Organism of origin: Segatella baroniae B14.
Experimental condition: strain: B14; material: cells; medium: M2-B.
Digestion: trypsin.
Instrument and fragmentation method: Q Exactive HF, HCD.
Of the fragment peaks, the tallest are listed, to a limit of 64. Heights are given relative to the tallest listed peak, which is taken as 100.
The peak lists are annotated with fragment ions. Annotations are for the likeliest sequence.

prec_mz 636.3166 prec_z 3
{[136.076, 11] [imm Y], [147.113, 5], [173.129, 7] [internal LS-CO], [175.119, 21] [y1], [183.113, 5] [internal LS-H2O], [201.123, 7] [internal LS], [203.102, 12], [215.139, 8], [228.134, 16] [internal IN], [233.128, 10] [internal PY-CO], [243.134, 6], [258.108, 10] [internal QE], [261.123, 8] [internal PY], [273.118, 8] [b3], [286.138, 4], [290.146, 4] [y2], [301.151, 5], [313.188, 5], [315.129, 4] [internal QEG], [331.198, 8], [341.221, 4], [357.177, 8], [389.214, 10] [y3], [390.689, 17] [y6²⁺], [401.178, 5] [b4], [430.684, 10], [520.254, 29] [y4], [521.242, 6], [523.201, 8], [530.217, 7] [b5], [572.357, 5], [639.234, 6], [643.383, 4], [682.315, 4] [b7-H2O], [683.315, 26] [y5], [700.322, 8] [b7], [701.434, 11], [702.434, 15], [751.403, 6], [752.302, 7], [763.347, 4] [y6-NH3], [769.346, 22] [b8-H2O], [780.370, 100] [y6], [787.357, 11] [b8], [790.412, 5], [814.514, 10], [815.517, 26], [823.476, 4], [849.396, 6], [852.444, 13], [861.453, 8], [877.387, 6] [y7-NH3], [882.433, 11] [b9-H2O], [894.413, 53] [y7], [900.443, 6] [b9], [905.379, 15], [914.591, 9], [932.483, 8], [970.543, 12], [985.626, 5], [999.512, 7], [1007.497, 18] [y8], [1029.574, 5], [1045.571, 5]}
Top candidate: SGQQEGLSIINPYMVDR
Match confidence: high, 99%
Chemical formula: C81H131N23O28S | Error: +1.3 ppm | Share of listed intensity explained: 62% | Cleavages seen: 13 of 16 | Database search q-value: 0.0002 | Protein: TonB-dependent receptor domain protein (PBR_1931, D8DWA3)
Apparently also in the isolation window: VGEAVISALAIAR (2+), giving b3 286.14, b4 357.18, y7 701.43, y8 814.51